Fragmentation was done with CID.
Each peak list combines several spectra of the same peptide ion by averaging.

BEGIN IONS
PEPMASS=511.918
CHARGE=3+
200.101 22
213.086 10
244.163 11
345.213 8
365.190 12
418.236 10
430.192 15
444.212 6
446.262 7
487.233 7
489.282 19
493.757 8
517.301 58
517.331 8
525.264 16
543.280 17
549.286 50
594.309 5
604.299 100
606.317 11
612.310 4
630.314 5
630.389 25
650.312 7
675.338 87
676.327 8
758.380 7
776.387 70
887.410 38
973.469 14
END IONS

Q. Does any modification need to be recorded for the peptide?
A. No, nothing to report.

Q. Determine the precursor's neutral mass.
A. Using (m/z − 1.00728) × 3, the mass is 1532.732 Da.

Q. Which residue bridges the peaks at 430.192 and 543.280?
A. Peak-to-peak difference 113.088; matches leucine or isoleucine (L/I), residue mass 113.084.

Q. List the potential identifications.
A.
#1 AQETLSQTADAAAEK (99%)

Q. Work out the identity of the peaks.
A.
200.101: b2
418.236: y4
430.192: b4
444.212: y9-17^2
487.233: y10-18^2
489.282: y5
525.264: b5-18
543.280: b5
594.309: y12-18^2
604.299: y6
612.310: b6-18
630.314: b6
675.338: y7
758.380: b7
776.387: y8
887.410: y9-17
973.469: y10-18

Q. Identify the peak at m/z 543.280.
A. Ion: b5. m/z: 543.280. Corresponds to the first 5 residues (AQETL), charge 1+.

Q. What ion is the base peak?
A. m/z 604.299 is assigned as y6, that is, the last 6 residues (DAAAEK), charge 1+.